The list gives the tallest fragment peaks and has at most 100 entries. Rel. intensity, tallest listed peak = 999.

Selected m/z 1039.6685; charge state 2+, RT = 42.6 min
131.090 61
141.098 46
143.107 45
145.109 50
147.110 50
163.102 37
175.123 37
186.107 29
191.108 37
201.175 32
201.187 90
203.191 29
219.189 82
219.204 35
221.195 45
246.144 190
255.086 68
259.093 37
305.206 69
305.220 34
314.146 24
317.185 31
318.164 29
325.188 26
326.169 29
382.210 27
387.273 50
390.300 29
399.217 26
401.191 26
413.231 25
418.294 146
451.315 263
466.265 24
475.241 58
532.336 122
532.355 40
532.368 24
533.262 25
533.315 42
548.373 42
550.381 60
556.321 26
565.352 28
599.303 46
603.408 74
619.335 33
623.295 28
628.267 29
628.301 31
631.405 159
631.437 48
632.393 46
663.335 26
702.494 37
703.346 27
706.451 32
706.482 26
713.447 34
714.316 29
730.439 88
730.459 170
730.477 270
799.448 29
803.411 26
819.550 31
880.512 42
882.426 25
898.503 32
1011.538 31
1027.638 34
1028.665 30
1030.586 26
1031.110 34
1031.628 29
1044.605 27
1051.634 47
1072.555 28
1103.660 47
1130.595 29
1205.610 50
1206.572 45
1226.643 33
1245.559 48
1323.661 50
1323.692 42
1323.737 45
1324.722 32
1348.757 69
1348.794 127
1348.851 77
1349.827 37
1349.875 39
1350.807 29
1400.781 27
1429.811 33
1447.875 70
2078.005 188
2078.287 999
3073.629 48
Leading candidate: [+304.2054]-LNVVPTVTMLGVVK[+304.2054], probability 99%
Modified residues: an iTRAQ 8-plex tag on the N-terminus and an iTRAQ 8-plex tag on K14; Molecular formula: C81[13C]14H168N22[15N]2O24S; Monoisotopic mass: 2077.2794 Da; Intensity explained: 26%; Backbone bonds with an ion: 10 of 13; Observed mass: 2077.322 Da; Stretches of unproven order: P5-V7, T8-M9
Annotation:
390.300: a1
418.294: b1
451.315: y1
532.336: b2
532.368: y2-H2O
550.381: y2
603.408: a3
631.405: b3
631.437: y3-H2O
706.482: y4
713.447: b4-NH3
730.477: b4
819.550: y5
1027.638: b7
1031.110: precursor-NH3^2
1051.634: y7
1348.794: y10
1429.811: b11
1447.875: y11

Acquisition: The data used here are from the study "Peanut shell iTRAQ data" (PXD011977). The specimen is from Arachis hypogaea. Sample details: run type: fraction series; material: shell; extract: high-pH reversed-phase peptide fraction; itraq channels: mixed treatment conditions. Proteins were proteolysed with trypsin. Instrument: TripleTOF 5600.